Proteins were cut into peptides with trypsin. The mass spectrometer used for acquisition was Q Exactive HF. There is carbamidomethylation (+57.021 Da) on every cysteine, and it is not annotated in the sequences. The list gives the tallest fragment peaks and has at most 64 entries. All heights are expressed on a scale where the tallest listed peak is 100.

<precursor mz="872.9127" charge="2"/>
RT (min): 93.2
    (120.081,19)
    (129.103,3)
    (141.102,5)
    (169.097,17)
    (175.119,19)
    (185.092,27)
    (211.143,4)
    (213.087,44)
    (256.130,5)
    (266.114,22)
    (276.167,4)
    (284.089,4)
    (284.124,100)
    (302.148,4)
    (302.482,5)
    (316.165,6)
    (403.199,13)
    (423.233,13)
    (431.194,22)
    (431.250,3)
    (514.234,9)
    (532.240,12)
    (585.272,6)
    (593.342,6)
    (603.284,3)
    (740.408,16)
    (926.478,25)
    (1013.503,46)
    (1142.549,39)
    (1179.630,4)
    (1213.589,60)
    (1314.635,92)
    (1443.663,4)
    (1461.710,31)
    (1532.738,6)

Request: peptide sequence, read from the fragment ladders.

Charge 2+ and m/z 872.9127 put the neutral mass of the precursor at 1743.811 Da.

y ions: C-terminus first, starting mass water plus a proton (19.018):
y1 175.119: +156.101 = R
y2 276.167: +101.048 = T
y3 423.233: +147.066 = F
y5 593.342: +170.109 = a gap consistent with A + V, or G + L/I
y6 740.408: +147.066 = F
y ion 926.478: +186.070 = a gap consistent with W, or A + D, or E + G
y ion 1013.503: +87.025 = S
y ion 1142.549: +129.046 = E
y ion 1213.589: +71.040 = A
y ion 1314.635: +101.046 = T
y ion 1461.710: +147.075 = F
y ion 1532.738: +71.028 = A
From: last y ion; to: whole peptide (MH+); difference: 212.08 = a gap consistent with D + P

b ions: N-terminus first, starting mass one proton (1.007):
b2 213.087: +212.080 = a gap consistent with D + P
b3 284.124: +71.037 = A
b4 431.194: +147.070 = F
b5 532.240: +101.046 = T
b6 603.284: +71.044 = A

These steps get as far as <212.080>AFTAES<186.070>F<170.109>FTR, leaving the gaps open.

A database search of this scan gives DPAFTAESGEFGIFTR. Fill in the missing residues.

- DP: calculated 212.080, observed 212.080
- GE: calculated 186.064, observed 186.070
- GI: calculated 170.106, observed 170.109
The peptide's calculated mass is 1743.810 Da.

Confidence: 0.99
Matched peaks:
ion	m/z
immonium F	120.08
internal PA-28	141.10
internal PA	169.10
y1	175.12
a2	185.09
b2	213.09
a3	256.13
b3-18	266.11
y2	276.17
b3	284.12
internal PAF	316.17
a4	403.20
y3	423.23
b4	431.19
b5-18	514.23
b5	532.24
b6-18	585.27
y5	593.34
b6	603.28
y6	740.41
y8	926.48
y9	1013.50
y10	1142.55
y11	1213.59
y12	1314.64
y13	1461.71
y14	1532.74